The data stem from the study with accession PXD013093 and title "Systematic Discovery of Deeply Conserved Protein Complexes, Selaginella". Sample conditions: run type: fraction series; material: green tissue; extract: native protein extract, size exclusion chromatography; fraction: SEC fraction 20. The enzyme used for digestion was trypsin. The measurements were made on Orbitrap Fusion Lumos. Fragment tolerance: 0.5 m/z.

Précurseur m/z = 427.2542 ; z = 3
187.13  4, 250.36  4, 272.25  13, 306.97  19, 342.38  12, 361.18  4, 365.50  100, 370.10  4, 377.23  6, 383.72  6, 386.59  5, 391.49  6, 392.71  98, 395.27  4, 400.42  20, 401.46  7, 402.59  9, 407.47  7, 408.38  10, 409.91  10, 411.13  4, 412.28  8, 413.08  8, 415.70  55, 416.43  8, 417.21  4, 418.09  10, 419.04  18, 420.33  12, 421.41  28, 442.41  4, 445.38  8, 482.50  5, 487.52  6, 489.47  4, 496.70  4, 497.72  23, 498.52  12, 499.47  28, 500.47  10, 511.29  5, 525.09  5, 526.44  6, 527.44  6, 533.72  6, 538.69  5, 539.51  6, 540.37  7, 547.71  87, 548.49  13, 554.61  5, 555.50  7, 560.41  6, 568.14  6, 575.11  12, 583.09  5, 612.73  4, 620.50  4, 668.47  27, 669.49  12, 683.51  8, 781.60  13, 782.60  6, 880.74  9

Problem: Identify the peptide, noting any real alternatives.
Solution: GEVRPEIVKPR
Conf.: 0.99
Close rivals: none in contention

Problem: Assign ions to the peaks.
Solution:
| m/z | ion |
|---|---|
| 272.25 | y2 |
| 400.42 | y3 |
| 499.47 | y4 |
| 306.97 | y5 2+ |
| 547.71 | y9 2+ |
| 365.50 | y9 3+ |
| 408.38 | y10 3+ |
| 187.13 | b2 |
| 442.41 | b4 |
| 539.51 | b5 |
| 668.47 | b6 |
| 781.60 | b7 |
| 391.49 | b7 2+ |
| 880.74 | b8 |
| 421.41 | p-H2O 3+ |
| 401.46 | y3 13C |
| 500.47 | y4 13C |
| 669.49 | b6 13C |
| 782.60 | b7 13C |

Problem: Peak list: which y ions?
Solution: y2, y3, y4, y5, y9 and y10.

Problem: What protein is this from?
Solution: Insulin-degrading enzyme-like 1, peroxisomal (SELMODRAFT_447027, D8SW40), residues 2 to 12 (shared; other genes: 1).

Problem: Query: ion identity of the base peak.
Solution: mz=365.50; ion=y9 3+; description=the last 9 residues (VRPEIVKPR), charge 3+